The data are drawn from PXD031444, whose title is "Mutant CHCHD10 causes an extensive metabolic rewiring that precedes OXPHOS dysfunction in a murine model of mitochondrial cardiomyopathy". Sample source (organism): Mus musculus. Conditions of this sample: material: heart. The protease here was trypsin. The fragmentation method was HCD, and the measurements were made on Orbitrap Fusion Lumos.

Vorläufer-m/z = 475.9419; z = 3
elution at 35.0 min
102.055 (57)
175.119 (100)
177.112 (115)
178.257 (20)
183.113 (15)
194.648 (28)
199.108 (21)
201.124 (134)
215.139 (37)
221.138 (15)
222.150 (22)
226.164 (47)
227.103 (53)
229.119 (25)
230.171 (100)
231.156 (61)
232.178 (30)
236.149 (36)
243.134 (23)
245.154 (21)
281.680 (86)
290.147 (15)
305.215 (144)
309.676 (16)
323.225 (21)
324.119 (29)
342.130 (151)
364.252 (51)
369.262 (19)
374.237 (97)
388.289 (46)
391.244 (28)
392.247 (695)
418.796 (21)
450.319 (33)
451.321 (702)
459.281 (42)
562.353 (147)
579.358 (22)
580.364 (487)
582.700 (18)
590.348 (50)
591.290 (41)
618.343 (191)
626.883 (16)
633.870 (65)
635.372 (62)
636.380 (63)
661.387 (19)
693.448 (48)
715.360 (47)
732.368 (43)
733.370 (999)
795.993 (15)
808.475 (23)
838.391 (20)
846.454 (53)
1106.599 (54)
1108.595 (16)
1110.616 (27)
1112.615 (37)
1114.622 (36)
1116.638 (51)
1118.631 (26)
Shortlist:
#1 [TMTpro]-SPEDLEK[TMTpro] (confident, 99%)
Chemical formula: C50[13C]14H106N10[15N]4O21; Intensity explained: 74%; Observed mass: 1424.804 Da; Residues whose order the peaks leave open: P2-E3
Marked peaks: imm E = 102.055, PE-CO internal = 199.108, DL-CO internal = 201.124, LE-CO internal = 215.139, y1^2 = 226.164, PE internal = 227.103, DL internal = 229.119, LE internal = 243.134, y2-H2O^2 = 281.680, tag ion = 305.215, PED-H2O internal = 324.119, PED internal = 342.130, a1 = 364.252, b1 = 392.247, y1 = 451.321, y2-H2O = 562.353, y2 = 580.364, a3 = 590.348, b3 = 618.343, y3 = 693.448, b4-H2O = 715.360, b4 = 733.370, y4 = 808.475, b5 = 846.454